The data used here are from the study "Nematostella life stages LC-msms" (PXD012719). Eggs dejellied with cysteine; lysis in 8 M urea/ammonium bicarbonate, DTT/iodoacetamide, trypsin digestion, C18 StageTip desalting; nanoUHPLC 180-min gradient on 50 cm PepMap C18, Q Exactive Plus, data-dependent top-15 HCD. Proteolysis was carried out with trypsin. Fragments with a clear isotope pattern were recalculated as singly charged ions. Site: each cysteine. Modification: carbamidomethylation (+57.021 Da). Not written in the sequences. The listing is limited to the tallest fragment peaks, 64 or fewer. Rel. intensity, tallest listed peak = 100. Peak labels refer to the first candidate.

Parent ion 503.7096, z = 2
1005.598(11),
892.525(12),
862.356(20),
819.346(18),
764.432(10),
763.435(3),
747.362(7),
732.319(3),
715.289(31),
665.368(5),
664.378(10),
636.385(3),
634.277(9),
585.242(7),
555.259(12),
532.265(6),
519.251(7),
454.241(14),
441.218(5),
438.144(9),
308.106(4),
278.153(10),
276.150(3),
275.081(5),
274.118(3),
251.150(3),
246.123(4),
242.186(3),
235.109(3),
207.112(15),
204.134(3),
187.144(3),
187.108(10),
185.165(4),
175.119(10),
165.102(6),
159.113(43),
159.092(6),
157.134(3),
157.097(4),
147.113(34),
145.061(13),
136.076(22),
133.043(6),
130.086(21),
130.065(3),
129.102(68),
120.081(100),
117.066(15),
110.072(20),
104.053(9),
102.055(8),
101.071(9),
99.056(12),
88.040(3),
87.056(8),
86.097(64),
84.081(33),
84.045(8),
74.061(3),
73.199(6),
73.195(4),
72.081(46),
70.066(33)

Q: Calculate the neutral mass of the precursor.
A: Multiplying (m/z − 1.00728) by 2 gives a neutral mass of 1005.405 Da.

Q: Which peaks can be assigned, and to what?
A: 147.113 y1, 278.153 y2, 441.218 y3, 555.259 y4, 715.289 y5, 862.356 y6, 145.061 b2, 129.102 y1-H2O, 130.086 y1-NH3, 274.118 b3-H2O, 117.066 a2, 438.144 internal CNY, 84.081 imm K-NH3, 87.056 imm N, 104.053 imm M, 120.081 imm F, 133.043 imm C(cam), 136.076 imm Y

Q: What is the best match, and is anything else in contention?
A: GSFCNYMK, probability 99%

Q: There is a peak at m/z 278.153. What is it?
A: Peak m/z 278.153 -> y2: the last 2 residues (MK), charge 1+.

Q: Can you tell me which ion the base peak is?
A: m/z 120.081 is imm F: the immonium ion of phenylalanine.

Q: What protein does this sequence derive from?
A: K Homology domain-containing protein (NEMVEDRAFT_v1g247556, A7SUX0), residues 344 to 351.